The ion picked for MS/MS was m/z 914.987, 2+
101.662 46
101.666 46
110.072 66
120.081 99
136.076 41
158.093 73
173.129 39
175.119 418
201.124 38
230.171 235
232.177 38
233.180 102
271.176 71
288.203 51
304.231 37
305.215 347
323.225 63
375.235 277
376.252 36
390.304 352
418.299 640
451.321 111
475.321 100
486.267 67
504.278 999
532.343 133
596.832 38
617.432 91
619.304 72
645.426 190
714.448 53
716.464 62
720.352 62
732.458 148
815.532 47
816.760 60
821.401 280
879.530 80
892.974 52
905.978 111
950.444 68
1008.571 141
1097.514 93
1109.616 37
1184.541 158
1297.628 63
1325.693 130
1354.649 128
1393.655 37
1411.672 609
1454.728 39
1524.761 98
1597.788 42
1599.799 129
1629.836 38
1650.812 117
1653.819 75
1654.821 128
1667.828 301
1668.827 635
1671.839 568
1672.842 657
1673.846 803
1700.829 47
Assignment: [TMTpro]-IGGLSFETTDESLR
Certainty: high, 99%
Modifications: a TMTpro tag on the N-terminus | Elemental formula: C73[13C]7H130N18[15N]2O28 | Monoisotopic mass: 1827.9539 Da | Explained intensity: 57% | Bond coverage: 13 of 13 | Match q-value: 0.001 | Observed mass: 1827.959 Da | Stretches of unproven order: none
Peak identities: 504.278 is y_4, 418.299 is b_1, 1411.672 is y_13, 175.119 is y_1, 390.304 is a_1, 305.215 is whole tag, 821.401 is y_7, 375.235 is y_3, 645.426 is b_4, 1184.541 is y_10, 732.458 is b_5, 1008.571 is b_7, 532.343 is b_3, 1325.693 is b_10, 1354.649 is y_12, 905.978 is parent-H2O^2, 475.321 is b_2, 120.081 is imm. F, 1097.514 is y_9, 617.432 is a_4, 879.530 is b_6, 158.093 is y_1-NH3, 619.304 is y_5, 271.176 is y_2-NH3, 950.444 is y_8, 486.267 is y_4-H2O, 1297.628 is y_11, 720.352 is y_6, 714.448 is b_5-H2O, 288.203 is y_2, 173.129 is internal LS-CO, 1454.728 is b_11, 201.124 is internal LS, 1393.655 is y_13-H2O, 1109.616 is b_8

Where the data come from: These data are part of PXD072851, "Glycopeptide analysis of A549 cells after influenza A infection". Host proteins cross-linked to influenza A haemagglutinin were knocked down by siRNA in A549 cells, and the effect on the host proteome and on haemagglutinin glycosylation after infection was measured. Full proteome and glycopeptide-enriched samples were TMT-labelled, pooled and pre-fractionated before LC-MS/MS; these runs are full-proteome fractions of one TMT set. Conditions of this sample: organism: Homo sapiens; influenza A virus; strain: A549; material: cells; fraction: F14. The proteins were cleaved with trypsin. Acquired with HCD fragmentation.